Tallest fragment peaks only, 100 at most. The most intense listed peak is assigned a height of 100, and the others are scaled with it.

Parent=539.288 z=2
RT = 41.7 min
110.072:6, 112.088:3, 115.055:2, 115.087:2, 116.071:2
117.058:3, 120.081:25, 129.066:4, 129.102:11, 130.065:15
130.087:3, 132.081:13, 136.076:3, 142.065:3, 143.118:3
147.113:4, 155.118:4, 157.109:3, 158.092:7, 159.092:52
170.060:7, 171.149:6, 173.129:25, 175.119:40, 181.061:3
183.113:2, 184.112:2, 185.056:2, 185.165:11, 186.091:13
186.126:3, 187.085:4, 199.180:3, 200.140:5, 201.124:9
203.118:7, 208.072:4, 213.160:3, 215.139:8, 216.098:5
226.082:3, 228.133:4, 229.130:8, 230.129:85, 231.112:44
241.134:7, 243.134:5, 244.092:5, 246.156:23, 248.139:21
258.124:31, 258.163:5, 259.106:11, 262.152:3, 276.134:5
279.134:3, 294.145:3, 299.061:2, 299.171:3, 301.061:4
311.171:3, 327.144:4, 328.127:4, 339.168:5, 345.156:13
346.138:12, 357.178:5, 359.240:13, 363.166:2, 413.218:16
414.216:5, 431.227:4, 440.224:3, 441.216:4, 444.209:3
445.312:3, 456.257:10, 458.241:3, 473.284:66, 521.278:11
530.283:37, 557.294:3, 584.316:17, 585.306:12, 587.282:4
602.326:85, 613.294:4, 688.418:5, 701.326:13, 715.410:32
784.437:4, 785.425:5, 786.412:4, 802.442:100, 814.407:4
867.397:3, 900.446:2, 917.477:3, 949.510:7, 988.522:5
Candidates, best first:
- QFSLENIAR	0.99
Monoisotopic mass: 1076.5615 Da; Cleavages seen: 8 of 8; Taxon: Homo sapiens; Order taken from the database: none
Identified fragments: 112.088 [imm(R-NH3)]; 120.081 [imm(F)]; 157.109 [y1-H2O]; 158.092 [y1-NH3]; 173.129 [internal SL-CO]; 175.119 [y1]; 183.113 [internal SL-H2O]; 200.140 [internal NI-CO]; 201.124 [internal SL]; 215.139 [internal LE-CO]; 216.098 [internal EN-CO]; 226.082 [internal EN-H2O]; 228.133 [internal NI]; 229.130 [y2-NH3]; 243.134 [internal LE]; 244.092 [internal EN]; 246.156 [y2]; 248.139 [a2]; 258.124 [b2-H2O]; 259.106 [b2-NH3]; 276.134 [b2]; 299.171 [internal NIA]; 339.168 [internal LEN-H2O]; 345.156 [b3-H2O]; 346.138 [b3-NH3]; 357.178 [internal LEN]; 359.240 [y3]; 363.166 [b3]; 444.209 [internal SLEN]; 456.257 [y4-NH3]; 458.241 [b4-H2O]; 473.284 [y4]; 530.283 [precursor-H2O(2+)]; 584.316 [y5-H2O]; 587.282 [b5-H2O]; 602.326 [y5]; 701.326 [b6-H2O]; 715.410 [y6]; 784.437 [y7-H2O]; 802.442 [y7]; 814.407 [b7-H2O]; 949.510 [y8]

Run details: The sample was obtained from Homo sapiens. The data were collected using HCD fragmentation.